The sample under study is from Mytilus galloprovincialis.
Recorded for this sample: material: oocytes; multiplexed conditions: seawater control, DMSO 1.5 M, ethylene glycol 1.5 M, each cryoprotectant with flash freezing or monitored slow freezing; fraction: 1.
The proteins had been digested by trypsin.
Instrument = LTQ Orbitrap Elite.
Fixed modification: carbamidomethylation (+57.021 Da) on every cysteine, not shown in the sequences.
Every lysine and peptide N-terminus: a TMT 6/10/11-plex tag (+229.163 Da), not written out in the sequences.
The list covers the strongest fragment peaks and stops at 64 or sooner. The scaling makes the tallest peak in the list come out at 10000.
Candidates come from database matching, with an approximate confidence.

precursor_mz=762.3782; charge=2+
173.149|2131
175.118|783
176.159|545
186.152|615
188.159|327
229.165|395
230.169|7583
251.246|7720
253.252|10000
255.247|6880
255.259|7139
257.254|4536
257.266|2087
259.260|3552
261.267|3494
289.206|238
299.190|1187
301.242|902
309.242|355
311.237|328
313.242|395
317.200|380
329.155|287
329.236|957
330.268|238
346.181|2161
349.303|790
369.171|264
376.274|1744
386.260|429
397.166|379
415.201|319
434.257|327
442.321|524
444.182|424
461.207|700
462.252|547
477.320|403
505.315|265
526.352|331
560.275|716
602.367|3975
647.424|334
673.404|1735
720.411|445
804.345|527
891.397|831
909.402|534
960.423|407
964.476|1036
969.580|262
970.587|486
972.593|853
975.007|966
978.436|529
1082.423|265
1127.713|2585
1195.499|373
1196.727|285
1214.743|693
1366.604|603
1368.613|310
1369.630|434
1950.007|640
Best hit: VIYDEDVN[+0.9840]GNR - probable
Modifications: deamidation on N8; Error: -3.1 ppm; Bond coverage: 7 of 10; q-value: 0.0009; Observed mass: 1522.742 Da; Residues whose order the peaks leave open: Y3-D4, E5-D6, G9-N10
Peaks accounted for:
173.149|2131 <unknown>
175.118|783 <y1>
176.159|545 <unknown>
186.152|615 <unknown>
188.159|327 <unknown>
229.165|395 <unknown>
230.169|7583 <tag ion>
251.246|7720 <unknown>
253.252|10000 <unknown>
255.247|6880 <unknown>
255.259|7139 <unknown>
257.254|4536 <unknown>
257.266|2087 <unknown>
259.260|3552 <unknown>
261.267|3494 <unknown>
289.206|238 <unknown>
299.190|1187 <unknown>
301.242|902 <a1>
309.242|355 <unknown>
311.237|328 <unknown>
313.242|395 <unknown>
317.200|380 <unknown>
329.155|287 <y3-NH3>
329.236|957 <b1>
330.268|238 <unknown>
346.181|2161 <y3>
349.303|790 <unknown>
369.171|264 <unknown>
376.274|1744 <unknown>
386.260|429 <unknown>
397.166|379 <unknown>
415.201|319 <unknown>
434.257|327 <unknown>
442.321|524 <b2>
444.182|424 <y4-NH3>
461.207|700 <y4>
462.252|547 <unknown>
477.320|403 <unknown>
505.315|265 <unknown>
526.352|331 <unknown>
560.275|716 <y5>
602.367|3975 <unknown>
647.424|334 <unknown>
673.404|1735 <unknown>
720.411|445 <b4>
804.345|527 <y7>
891.397|831 <unknown>
909.402|534 <unknown>
960.423|407 <unknown>
964.476|1036 <b6>
969.580|262 <unknown>
970.587|486 <unknown>
972.593|853 <unknown>
975.007|966 <unknown>
978.436|529 <unknown>
1082.423|265 <y9>
1127.713|2585 <unknown>
1195.499|373 <unknown>
1196.727|285 <unknown>
1214.743|693 <unknown>
1366.604|603 <unknown>
1368.613|310 <unknown>
1369.630|434 <unknown>
1950.007|640 <unknown>